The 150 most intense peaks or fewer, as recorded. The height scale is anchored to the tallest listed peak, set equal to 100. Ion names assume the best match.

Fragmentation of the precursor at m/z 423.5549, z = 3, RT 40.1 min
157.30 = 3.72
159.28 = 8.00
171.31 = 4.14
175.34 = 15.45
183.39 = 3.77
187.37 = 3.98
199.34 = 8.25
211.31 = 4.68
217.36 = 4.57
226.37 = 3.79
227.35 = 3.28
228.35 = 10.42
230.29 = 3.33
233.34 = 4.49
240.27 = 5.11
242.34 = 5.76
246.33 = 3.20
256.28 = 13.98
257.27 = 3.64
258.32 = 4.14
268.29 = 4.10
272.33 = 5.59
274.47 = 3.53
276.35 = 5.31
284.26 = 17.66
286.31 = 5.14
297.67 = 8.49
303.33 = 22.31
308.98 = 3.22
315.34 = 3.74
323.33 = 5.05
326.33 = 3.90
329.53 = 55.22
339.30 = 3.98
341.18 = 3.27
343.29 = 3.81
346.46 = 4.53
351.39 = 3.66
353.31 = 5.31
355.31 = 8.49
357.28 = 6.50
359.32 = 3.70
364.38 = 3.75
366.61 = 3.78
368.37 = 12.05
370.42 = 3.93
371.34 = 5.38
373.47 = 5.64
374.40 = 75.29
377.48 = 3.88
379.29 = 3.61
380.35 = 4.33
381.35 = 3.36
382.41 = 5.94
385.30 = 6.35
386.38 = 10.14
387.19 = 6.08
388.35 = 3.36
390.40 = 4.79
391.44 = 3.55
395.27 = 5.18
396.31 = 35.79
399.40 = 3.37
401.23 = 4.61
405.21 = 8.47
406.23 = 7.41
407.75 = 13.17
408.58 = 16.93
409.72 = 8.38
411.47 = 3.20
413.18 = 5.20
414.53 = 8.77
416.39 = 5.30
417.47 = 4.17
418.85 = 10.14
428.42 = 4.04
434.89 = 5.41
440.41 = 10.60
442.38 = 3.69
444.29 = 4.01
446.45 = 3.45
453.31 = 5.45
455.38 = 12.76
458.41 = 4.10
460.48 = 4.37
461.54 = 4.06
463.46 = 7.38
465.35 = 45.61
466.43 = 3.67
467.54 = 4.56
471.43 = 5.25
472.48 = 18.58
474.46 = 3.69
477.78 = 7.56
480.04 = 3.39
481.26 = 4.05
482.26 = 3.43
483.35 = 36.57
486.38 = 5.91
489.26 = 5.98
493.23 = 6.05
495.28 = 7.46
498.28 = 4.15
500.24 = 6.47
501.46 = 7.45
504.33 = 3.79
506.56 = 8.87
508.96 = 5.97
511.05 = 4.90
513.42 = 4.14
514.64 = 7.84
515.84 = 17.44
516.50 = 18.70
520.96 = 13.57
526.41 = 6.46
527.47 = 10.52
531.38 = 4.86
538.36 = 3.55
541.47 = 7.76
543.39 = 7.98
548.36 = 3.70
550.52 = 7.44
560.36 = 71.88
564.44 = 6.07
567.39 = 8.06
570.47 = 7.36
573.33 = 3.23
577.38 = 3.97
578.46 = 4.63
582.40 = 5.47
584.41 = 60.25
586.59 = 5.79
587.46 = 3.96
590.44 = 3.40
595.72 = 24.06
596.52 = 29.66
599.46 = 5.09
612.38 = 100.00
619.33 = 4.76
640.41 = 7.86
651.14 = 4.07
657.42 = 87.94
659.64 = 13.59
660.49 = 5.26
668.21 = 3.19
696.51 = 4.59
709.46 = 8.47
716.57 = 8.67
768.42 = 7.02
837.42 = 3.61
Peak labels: 159.28 imm. W, 175.34 y(1), 303.33 y(3), 329.53 y(6)^2+, 355.31 b(7)^2+, 374.40 y(4), 396.31 b(4), 455.38 a(5), 465.35 b(5)-H2O, 466.43 b(5)-H2O isotope, 483.35 b(5), 560.36 y(5), 612.38 b(6), 657.42 y(6), 709.46 b(7)
Possible identities:
#1 RAPASEPWAGAR	99%
Modified residues: none
Formula: C55H85N19O16
Calculated monoisotopic mass: 1267.6422 Da
Bonds covered: 7 of 11
Species: Pogona vitticeps
Measured neutral mass: 1267.643 Da

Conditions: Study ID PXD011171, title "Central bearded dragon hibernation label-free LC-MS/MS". The material is from Pogona vitticeps. Peptides were produced with trypsin as the protease. Acquisition instrument: Orbitrap Fusion Lumos. Fragment masses are of low resolution, good to about 0.5 m/z.